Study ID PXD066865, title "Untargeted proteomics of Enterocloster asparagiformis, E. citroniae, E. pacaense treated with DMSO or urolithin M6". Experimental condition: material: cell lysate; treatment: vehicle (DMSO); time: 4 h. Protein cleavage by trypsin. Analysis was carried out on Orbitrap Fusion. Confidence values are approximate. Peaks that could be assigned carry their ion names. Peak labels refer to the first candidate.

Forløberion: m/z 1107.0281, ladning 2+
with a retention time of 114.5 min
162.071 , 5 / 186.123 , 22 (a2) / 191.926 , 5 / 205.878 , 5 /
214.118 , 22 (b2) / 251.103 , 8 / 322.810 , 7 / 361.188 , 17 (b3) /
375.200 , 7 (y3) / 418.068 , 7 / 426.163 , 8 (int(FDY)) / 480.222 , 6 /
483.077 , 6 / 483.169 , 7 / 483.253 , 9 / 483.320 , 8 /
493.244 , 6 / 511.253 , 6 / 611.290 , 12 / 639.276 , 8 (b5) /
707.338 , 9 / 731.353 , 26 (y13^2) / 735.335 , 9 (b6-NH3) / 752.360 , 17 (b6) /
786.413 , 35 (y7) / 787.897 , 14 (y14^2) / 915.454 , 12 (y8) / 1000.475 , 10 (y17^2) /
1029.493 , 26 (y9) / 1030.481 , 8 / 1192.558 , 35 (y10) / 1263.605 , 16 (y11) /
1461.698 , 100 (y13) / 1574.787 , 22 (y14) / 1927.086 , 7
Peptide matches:
  NVFDYLPTAYNEPTNVEAR - 99%
Mods: none
Elemental formula: C99H145N25O33
Monoisotopic mass: 2212.0437 Da
Precursor mass error: -0.9 ppm
Share of listed intensity explained: 77%